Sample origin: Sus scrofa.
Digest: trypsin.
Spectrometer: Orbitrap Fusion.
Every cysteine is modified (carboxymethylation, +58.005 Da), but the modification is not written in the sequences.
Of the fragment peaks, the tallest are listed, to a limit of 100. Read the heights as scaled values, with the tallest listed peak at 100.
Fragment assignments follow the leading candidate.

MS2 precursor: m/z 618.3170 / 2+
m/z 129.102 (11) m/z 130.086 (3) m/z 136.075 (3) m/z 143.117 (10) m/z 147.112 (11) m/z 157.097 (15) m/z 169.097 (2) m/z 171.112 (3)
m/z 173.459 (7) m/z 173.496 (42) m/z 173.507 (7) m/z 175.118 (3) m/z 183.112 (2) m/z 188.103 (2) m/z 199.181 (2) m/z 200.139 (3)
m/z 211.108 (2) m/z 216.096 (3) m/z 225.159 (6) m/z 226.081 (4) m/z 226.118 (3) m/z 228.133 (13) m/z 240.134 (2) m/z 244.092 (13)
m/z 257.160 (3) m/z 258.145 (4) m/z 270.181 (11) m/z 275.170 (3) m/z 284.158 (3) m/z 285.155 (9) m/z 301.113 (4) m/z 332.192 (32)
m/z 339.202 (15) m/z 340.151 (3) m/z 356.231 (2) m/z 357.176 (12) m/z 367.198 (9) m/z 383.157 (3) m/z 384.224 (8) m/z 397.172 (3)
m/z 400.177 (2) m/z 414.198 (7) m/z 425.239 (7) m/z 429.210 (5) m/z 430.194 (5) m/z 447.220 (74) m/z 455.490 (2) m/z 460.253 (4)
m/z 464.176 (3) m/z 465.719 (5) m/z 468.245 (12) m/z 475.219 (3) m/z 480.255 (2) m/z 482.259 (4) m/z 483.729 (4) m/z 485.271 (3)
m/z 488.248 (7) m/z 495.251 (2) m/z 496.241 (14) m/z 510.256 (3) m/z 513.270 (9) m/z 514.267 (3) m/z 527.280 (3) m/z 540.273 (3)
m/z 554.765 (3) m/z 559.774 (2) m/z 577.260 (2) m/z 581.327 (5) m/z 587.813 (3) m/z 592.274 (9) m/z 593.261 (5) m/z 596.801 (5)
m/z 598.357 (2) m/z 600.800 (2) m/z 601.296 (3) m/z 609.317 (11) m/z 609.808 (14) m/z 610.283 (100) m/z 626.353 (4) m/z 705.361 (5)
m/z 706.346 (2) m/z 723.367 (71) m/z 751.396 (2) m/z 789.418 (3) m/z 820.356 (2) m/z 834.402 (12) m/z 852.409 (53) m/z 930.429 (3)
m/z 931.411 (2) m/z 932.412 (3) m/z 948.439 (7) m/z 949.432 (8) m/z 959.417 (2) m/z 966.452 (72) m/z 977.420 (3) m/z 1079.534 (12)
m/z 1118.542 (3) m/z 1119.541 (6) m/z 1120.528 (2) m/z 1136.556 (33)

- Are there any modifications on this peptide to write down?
  Modified: yes (deamidation on N8).

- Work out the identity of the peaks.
  147.112: y1+; 275.170: y2+; 332.192: y3+; 447.220: y4+; 610.283: y5+; 723.367: y6+; 852.409: y7+; 966.452: y8+; 483.729: y8++; 1079.534: y9+; 540.273: y9++; 1136.556: y10+; 157.097: b2+; 270.181: b3+; 384.224: b4+; 513.270: b5+; 626.353: b6+; 789.418: b7+; 130.086: y1-NH3+; 257.160: y2-H2O+; 258.145: y2-NH3+; 429.210: y4-H2O+; 430.194: y4-NH3+; 593.261: y5-NH3+; 706.346: y6-NH3+; 834.402: y7-H2O+; 948.439: y8-H2O+; 949.432: y8-NH3+; 475.219: y8-NH3++; 1118.542: y10-H2O+; 1119.541: y10-NH3+; 559.774: y10-H2O++; 367.198: b4-NH3+; 495.251: b5-H2O+; 496.241: b5-NH3+; 129.102: a2+; 356.231: a4+; 485.271: a5+; 598.357: a6+; 609.317: parent-H2O++; 609.808: parent-NH3++; 143.117: int GL-CO; 171.112: int GL; 200.139: int LN-CO; 216.096: int NE-CO; 226.081: int NE-H2O; 228.133: int LN; 244.092: int NE; 285.155: int GLN; 301.113: int N[Deamidated]GQ; 357.176: int LNE; 414.198: int GLNE; 464.176: int YN[Deamidated]GQ; 136.075: immonium Y

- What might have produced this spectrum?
  VGLNELYN[Deamidated]GQK
Confidence: near certain

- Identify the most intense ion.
  Ion: y5+. m/z: 610.283. Corresponds to the last 5 residues (YNGQK), charge 1+.

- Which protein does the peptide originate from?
  Periostin (POSTN, A0A8D1DPX1), residues 438 to 448; number of other genes with the same peptide: 4.

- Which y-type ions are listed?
  y1, y2, y3, y4, y5, y6, y7, y8, y9 and y10.

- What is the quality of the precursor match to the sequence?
  Theory gives m/z 618.3170; the error is then +0.1 ppm.